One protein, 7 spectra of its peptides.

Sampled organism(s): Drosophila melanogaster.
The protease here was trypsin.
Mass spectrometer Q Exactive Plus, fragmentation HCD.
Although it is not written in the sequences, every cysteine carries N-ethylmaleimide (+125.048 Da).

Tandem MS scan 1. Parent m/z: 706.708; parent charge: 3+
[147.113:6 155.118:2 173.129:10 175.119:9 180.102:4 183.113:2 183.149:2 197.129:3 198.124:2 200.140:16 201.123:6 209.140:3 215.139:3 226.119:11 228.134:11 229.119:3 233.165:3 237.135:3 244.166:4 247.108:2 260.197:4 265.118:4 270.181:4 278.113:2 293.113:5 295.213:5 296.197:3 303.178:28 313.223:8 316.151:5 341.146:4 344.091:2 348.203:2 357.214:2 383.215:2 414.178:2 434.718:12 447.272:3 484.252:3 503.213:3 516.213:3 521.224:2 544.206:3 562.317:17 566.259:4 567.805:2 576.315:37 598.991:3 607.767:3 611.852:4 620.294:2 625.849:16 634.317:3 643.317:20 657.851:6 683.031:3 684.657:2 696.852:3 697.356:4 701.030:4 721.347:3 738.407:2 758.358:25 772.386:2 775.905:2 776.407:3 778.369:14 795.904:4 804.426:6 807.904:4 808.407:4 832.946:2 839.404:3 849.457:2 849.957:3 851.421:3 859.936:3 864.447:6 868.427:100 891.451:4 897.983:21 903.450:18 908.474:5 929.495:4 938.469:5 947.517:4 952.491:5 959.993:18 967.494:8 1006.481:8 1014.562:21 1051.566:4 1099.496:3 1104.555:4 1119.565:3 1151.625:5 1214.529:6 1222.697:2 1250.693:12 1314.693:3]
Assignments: 175.119: y1, 303.178: y2, 643.317: y5, 868.427: y7, 434.718: y7^2+, 967.494: y8, 484.252: y8^2+, 1104.555: y9, 1314.693: y11, 657.851: y11^2+, 795.904: y13^2+, 859.936: y14^2+, 903.450: y15^2+, 959.993: y16^2+, 683.031: y17^3+, 200.140: b2, 313.223: b3, 804.426: b7, 1014.562: b9, 1151.625: b10, 576.315: b10^2+, 1250.693: b11, 625.849: b11^2+, 738.407: b13^2+, 908.474: b16^2+, 851.421: y14-17^2+, 183.113: b2-17, 295.213: b3-18, 296.197: b3-17, 567.805: b10-17^2+, 1222.697: a11, 701.030: prec-17^3+, 173.129: internal-LS-28, 197.129: internal-VP, 198.124: internal-PQ-28, 201.123: internal-LS, 209.140: internal-HV-28, 226.119: internal-PQ, 237.135: internal-HV, 341.146: internal-PQD, 348.203: internal-PLH, 447.272: internal-PLHV, 566.259: internal-PQPQD
Suggested sequence: AKLSQFEPLHVPQPQDQR
Estimated confidence: very strong, 99%

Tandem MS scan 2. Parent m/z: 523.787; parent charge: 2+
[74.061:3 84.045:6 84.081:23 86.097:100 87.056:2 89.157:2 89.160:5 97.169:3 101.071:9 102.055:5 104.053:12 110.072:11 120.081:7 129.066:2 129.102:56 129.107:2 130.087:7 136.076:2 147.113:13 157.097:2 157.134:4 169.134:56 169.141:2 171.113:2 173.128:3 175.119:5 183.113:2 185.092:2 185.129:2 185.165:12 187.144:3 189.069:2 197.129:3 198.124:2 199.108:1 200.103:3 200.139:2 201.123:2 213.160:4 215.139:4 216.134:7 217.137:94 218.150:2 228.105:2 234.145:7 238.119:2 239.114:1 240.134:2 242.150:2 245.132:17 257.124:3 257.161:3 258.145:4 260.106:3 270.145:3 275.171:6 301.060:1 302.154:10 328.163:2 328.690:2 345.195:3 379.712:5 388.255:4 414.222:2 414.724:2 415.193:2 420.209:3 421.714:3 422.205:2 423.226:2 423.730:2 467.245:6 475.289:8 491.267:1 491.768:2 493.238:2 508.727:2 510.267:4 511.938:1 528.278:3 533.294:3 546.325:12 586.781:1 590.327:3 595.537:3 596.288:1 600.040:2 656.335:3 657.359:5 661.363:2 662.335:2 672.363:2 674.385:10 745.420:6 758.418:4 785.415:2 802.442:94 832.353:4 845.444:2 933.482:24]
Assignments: 147.113: y1, 275.171: y2, 388.255: y3, 475.289: y4, 546.325: y5, 674.385: y6, 745.420: y7, 802.442: y8, 933.482: y9, 467.245: y9^2+, 245.132: b2, 302.154: b3, 129.102: y1-18, 130.087: y1-17, 257.161: y2-18, 258.145: y2-17, 657.359: y6-17, 328.690: y6-18^2+, 785.415: y8-17, 217.137: a2, 129.066: internal-GA, 173.128: internal-SL-28, 183.113: internal-SL-18, 189.069: internal-MG, 200.103: internal-AQ, 201.123: internal-SL, 242.150: internal-LQ, 257.124: internal-GAQ, 260.106: internal-MGA, 328.163: internal-GAQA, 84.045: Q-17 immonium, 84.081: K-17 immonium, 86.097: L/I immonium, 101.071: Q immonium, 104.053: M immonium
Suggested sequence: IMGAQASLQK
Estimated confidence: very strong, 99%

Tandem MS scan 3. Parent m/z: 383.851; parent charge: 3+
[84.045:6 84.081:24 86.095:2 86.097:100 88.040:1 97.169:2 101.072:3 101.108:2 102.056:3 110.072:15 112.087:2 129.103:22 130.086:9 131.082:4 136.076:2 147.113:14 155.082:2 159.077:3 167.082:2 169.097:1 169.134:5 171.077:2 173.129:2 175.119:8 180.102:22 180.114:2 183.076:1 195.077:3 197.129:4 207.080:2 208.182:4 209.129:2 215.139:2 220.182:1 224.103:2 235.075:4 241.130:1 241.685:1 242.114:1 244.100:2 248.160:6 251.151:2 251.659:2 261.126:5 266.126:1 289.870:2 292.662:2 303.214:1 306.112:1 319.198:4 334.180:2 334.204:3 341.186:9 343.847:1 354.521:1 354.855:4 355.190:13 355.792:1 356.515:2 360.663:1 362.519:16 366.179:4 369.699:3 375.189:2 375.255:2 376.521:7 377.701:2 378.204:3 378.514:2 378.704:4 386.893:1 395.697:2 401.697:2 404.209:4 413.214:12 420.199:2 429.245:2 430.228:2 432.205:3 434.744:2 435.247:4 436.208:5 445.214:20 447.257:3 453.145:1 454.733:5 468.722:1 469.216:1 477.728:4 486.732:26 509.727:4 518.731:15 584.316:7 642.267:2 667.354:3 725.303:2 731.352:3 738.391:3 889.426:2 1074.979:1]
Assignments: 147.113: y1, 248.160: y2, 319.198: y3, 447.257: y4, 584.316: y5, 292.662: y5^2+, 731.352: y6, 366.179: y6^2+, 401.697: y7^2+, 889.426: y8, 445.214: y8^2+, 518.731: y9^2+, 261.126: b2, 129.103: y1-18, 130.086: y1-17, 429.245: y4-18, 430.228: y4-17, 667.354: y6-64, 334.180: y6-64^2+, 738.391: y7-64, 369.699: y7-64^2+, 413.214: y8-64^2+, 436.208: y8-18^2+, 486.732: y9-64^2+, 509.727: y9-18^2+, 197.129: b2-64, 362.519: prec-64^3+, 131.082: internal-SA-28, 159.077: internal-SA, 207.080: internal-M(+15.99)S-28, 235.075: internal-M(+15.99)S, 266.126: internal-HQ, 306.112: internal-M(+15.99)SA, 453.145: internal-M(+15.99)SAM(+15.99), 84.045: Q-17 immonium, 84.081: K-17 immonium, 86.097: L/I immonium, 101.072: Q immonium, 101.108: K immonium, 110.072: H immonium
Suggested sequence: IM(+15.99)SAM(+15.99)HQATK
Estimated confidence: very strong, 99%

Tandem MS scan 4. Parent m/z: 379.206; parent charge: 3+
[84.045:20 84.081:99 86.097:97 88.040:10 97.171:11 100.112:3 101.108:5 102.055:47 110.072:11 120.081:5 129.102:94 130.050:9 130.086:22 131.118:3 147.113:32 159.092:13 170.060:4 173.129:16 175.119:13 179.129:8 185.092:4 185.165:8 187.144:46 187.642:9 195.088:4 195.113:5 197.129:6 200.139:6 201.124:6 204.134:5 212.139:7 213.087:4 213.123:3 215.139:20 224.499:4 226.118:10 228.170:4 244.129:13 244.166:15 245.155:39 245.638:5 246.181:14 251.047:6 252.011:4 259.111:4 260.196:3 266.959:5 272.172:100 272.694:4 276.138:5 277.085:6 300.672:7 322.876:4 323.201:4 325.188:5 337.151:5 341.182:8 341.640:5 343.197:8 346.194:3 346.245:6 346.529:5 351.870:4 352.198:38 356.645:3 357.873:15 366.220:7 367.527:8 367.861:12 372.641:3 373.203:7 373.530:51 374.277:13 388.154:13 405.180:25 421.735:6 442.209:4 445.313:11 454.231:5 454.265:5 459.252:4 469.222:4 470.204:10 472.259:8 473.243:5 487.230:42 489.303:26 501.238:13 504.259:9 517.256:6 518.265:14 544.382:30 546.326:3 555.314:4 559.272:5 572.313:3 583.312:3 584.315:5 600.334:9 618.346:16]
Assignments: 147.113: y1, 246.181: y2, 374.277: y3, 187.642: y3^2+, 489.303: y4, 245.155: y4^2+, 618.346: y5, 366.220: y6^2+, 504.259: y8^2+, 276.138: b2, 405.180: b3, 518.265: b4, 129.102: y1-18, 130.086: y1-17, 228.170: y2-18, 179.129: y3-17^2+, 600.334: y5-18, 300.672: y5-18^2+, 421.735: y7-18^2+, 472.259: y8-64^2+, 212.139: b2-64, 259.111: b2-17, 341.182: b3-64, 388.154: b3-17, 454.265: b4-64, 501.238: b4-17, 583.312: b5-64, 101.108: a1, 357.873: prec-64^3+, 373.203: prec-18^3+, 373.530: prec-17^3+, 343.197: internal-DKV, 84.045: E-18 immonium, 84.081: K-17 immonium, 86.097: L/I immonium, 88.040: D immonium, 102.055: E immonium
Suggested sequence: KM(+15.99)ELEDKVK
Estimated confidence: very strong, 99%

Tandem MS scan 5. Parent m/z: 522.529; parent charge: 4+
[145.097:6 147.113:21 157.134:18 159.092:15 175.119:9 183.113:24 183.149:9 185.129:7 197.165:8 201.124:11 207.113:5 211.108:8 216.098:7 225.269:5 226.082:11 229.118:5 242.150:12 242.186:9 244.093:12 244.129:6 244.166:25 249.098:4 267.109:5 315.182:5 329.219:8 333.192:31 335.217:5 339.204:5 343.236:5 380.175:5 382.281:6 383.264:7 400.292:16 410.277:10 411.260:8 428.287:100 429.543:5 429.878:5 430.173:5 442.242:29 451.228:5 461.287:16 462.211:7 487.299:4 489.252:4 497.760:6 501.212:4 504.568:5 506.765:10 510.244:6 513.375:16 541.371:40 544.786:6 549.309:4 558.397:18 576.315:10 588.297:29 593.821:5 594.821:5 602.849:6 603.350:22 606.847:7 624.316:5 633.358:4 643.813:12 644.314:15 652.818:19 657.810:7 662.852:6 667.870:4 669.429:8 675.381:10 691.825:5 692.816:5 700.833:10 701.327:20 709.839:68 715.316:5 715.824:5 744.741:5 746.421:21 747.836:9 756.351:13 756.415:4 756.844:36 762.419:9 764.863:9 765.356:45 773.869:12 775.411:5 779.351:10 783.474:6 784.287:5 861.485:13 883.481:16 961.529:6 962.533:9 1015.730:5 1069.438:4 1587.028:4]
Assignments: 147.113: y1, 333.192: y2, 461.287: y3, 576.315: y4, 675.381: y5, 746.421: y6, 883.481: y7, 442.242: y7^2+, 506.765: y8^2+, 588.297: y9^2+, 652.818: y10^2+, 709.839: y11^2+, 773.869: y12^2+, 242.186: b2, 329.219: b3, 428.287: b4, 541.371: b5, 669.429: b6, 335.217: b6^2+, 783.474: b7, 315.182: y2-18, 497.760: y8-18^2+, 643.813: y10-18^2+, 700.833: y11-18^2+, 701.327: y11-17^2+, 764.863: y12-18^2+, 765.356: y12-17^2+, 410.277: b4-18, 411.260: b4-17, 400.292: a4, 513.375: a5, 183.113: internal-LS-18, 201.124: internal-LS, 216.098: internal-NE-28, 226.082: internal-NE-18, 242.150: internal-LQ, 244.093: internal-NE, 244.129: internal-DK, 249.098: internal-EH-18, 267.109: internal-EH, 430.173: internal-YEH, 501.212: internal-YEHA, 159.092: W immonium, 644.314: y10-18^2+ M+1
Suggested sequence: KLSVLQNEYEHAVDKWK
Estimated confidence: very strong, 99%

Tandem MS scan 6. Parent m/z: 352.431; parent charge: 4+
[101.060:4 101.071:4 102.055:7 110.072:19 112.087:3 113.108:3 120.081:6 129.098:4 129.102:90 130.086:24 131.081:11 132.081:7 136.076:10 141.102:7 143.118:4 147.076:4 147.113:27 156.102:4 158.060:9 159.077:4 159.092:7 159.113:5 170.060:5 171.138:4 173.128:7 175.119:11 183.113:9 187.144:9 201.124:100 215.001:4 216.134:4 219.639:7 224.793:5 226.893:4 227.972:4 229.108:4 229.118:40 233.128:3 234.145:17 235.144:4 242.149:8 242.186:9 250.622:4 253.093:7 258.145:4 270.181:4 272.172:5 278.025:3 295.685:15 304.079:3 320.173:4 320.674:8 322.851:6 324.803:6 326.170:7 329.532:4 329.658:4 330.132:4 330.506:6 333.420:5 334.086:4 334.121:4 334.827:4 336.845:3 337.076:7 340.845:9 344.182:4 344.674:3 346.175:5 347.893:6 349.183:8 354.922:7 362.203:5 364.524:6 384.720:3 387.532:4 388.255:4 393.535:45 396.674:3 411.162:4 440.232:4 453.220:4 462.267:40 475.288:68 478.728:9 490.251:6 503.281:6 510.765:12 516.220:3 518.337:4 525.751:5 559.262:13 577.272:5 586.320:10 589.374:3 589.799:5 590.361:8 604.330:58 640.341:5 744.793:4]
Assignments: 147.113: y1, 388.255: y3, 503.281: y4, 640.341: y5, 320.674: y5^2+, 384.720: y6^2+, 510.765: y8^2+, 340.845: y8^3+, 364.524: y9^3+, 589.799: y10^2+, 393.535: y10^3+, 229.118: b2, 129.102: y1-18, 130.086: y1-17, 258.145: y2-17, 201.124: a2, 411.162: internal-SAHD, 101.071: Q immonium, 110.072: H immonium
Suggested sequence: DLSAHDKHDIQK
Estimated confidence: very strong, 99%

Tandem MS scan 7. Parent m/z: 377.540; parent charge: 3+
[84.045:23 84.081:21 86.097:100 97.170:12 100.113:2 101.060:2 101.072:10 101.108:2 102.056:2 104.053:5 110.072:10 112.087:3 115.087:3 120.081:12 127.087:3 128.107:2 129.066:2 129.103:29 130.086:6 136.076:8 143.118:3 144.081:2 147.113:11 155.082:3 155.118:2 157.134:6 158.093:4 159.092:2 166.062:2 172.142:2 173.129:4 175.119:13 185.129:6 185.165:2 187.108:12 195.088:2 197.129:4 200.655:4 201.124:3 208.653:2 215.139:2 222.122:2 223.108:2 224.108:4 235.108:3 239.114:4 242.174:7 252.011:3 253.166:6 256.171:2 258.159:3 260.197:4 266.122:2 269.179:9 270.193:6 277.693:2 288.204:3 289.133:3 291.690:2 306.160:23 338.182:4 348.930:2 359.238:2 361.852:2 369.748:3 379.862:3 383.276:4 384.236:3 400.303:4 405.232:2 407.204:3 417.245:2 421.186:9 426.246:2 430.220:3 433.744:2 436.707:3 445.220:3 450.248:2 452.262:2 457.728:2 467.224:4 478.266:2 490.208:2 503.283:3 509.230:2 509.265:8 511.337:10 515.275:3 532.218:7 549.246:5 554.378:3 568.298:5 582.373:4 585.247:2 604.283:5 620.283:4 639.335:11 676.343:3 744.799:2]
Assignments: 175.119: y1, 306.160: y2, 421.186: y3, 549.246: y4, 620.283: y5, 509.265: y8^2+, 270.193: b2, 383.276: b3, 511.337: b4, 256.171: b4^2+, 582.373: b5, 291.690: b5^2+, 158.093: y1-17, 289.133: y2-17, 532.218: y4-17, 266.122: y4-18^2+, 253.166: b2-17, 127.087: b2-17^2+, 554.378: a5, 84.045: Q-17 immonium, 86.097: L/I immonium, 101.072: Q immonium, 104.053: M immonium, 112.087: R-17 immonium
Suggested sequence: LRLQAQDMR
Estimated confidence: very strong, 99%

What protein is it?
Dynactin subunit 1 (DCTN1-p150, P13496).

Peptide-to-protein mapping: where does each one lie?
IMGAQASLQK (277-286), DLSAHDKHDIQK (402-413), KMELEDKVK (470-478), IMSAMHQATK (863-872), KLSVLQNEYEHAVDKWK (1020-1036), LRLQAQDMR (1145-1153), AKLSQFEPLHVPQPQDQR (1154-1171).

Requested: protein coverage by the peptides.
covered=85; length=1265 residues; coverage=7%